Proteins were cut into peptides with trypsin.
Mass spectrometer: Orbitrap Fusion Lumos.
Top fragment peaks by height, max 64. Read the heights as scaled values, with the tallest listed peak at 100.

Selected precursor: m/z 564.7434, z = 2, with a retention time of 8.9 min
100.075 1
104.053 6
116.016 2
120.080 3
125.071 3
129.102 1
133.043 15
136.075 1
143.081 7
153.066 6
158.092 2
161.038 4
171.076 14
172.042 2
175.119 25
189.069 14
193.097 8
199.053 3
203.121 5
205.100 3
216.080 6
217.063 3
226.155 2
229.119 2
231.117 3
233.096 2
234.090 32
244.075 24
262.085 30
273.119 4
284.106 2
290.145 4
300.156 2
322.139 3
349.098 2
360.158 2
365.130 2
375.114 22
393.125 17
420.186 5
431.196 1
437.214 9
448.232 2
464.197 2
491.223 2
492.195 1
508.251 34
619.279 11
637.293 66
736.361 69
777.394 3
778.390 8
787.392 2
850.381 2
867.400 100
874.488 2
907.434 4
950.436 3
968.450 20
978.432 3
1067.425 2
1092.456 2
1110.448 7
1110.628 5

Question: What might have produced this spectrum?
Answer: C(+57.02)TMVEAFDR [99%]

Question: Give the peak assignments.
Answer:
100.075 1 unknown
104.053 6 imm M
116.016 2 unknown
120.080 3 imm F
125.071 3 unknown
129.102 1 unknown
133.043 15 a(1)
136.075 1 unknown
143.081 7 unknown
153.066 6 unknown
158.092 2 y(1)-NH3
161.038 4 unknown
171.076 14 unknown
172.042 2 unknown
175.119 25 y(1)
189.069 14 unknown
193.097 8 unknown
199.053 3 unknown
203.121 5 MV-CO internal
205.100 3 TM-CO internal
216.080 6 unknown
217.063 3 unknown
226.155 2 unknown
229.119 2 VE internal
231.117 3 MV internal
233.096 2 TM internal
234.090 32 a(2)
244.075 24 b(2)-H2O
262.085 30 b(2)
273.119 4 y(2)-NH3
284.106 2 unknown
290.145 4 y(2)
300.156 2 VEA internal
322.139 3 unknown
349.098 2 unknown
360.158 2 MVE internal
365.130 2 a(3)
375.114 22 b(3)-H2O
393.125 17 b(3)
420.186 5 y(3)-NH3
431.196 1 MVEA internal
437.214 9 y(3)
448.232 2 unknown
464.197 2 a(4)
491.223 2 y(4)-NH3
492.195 1 b(4)
508.251 34 y(4)
619.279 11 y(5)-H2O
637.293 66 y(5)
736.361 69 y(6)
777.394 3 unknown
778.390 8 unknown
787.392 2 unknown
850.381 2 y(7)-NH3
867.400 100 y(7)
874.488 2 unknown
907.434 4 unknown
950.436 3 y(8)-H2O
968.450 20 y(8)
978.432 3 unknown
1067.425 2 unknown
1092.456 2 unknown
1110.448 7 unknown
1110.628 5 unknown

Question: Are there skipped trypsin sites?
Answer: Missed sites: 0.

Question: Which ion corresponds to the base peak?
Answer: The peak at m/z 867.400 is the ion y(7), which here means the last 7 residues (MVEAFDR), charge 1+.

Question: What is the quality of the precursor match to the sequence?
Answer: Taking 564.7443 as the calculated m/z, the error equals -1.5 ppm.

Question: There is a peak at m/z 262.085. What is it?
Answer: The signal at m/z 262.085 corresponds to b(2), namely the first 2 residues (CT), charge 1+.